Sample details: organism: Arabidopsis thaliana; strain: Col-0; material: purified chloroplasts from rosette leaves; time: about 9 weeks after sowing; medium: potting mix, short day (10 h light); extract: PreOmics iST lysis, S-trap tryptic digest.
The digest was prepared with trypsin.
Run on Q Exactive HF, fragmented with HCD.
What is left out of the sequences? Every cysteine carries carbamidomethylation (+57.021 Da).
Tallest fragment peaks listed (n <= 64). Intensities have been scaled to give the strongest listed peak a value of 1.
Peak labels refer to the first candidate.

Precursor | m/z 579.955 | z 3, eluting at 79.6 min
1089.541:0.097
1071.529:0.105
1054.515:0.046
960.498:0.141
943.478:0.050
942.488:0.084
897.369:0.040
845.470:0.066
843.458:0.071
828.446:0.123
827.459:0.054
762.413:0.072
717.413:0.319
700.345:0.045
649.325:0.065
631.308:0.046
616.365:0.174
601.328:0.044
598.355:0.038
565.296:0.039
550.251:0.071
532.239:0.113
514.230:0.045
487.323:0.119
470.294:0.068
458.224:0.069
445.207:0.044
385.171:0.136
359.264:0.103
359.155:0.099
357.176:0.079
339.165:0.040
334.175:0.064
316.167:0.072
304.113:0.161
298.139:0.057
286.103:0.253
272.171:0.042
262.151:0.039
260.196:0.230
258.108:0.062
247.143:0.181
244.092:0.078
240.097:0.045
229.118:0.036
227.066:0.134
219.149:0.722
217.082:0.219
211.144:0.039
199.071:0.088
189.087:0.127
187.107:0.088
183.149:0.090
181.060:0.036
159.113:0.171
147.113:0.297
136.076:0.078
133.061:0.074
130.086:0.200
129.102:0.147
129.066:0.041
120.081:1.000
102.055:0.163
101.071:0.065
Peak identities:
147.113	y1+
260.196	y2+
359.264	y3+
487.323	y4+
616.365	y5+
717.413	y6+
845.470	y7+
960.498	y8+
1089.541	y9+
247.143	b2+
334.175	b3+
550.251	b5+
129.102	y1-H2O+
130.086	y1-NH3+
470.294	y4-NH3+
598.355	y5-H2O+
827.459	y7-H2O+
828.446	y7-NH3+
942.488	y8-H2O+
943.478	y8-NH3+
1071.529	y9-H2O+
316.167	b3-H2O+
445.207	b4-H2O+
532.239	b5-H2O+
631.308	b6-H2O+
219.149	a2+
159.113	internal VS-CO
187.107	internal VS
189.087	internal SE-CO
199.071	internal SE-H2O
217.082	internal SE
229.118	internal VE
240.097	internal EQ-H2O
244.092	internal DQ
258.108	internal EQ
286.103	internal SES-H2O
304.113	internal SES
339.165	internal EQV-H2O
357.176	internal EQV
359.155	internal QTE
458.224	internal TEQV
101.071	Q immonium
102.055	E immonium
120.081	F immonium
Matches:
#1 FVSESVEDQTEQVLK [0.99]
PTMs: none
Elemental formula: C75H120N18O29
Share of listed intensity explained: 84%
Backbone bonds with an ion: 12 of 14
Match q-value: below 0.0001
Source protein: Reactive Intermediate Deaminase A, chloroplastic (RIDA, Q94JQ4)
Protein positions: 104-118
Order not fixed by the main ion series: F1-V2, E4-S5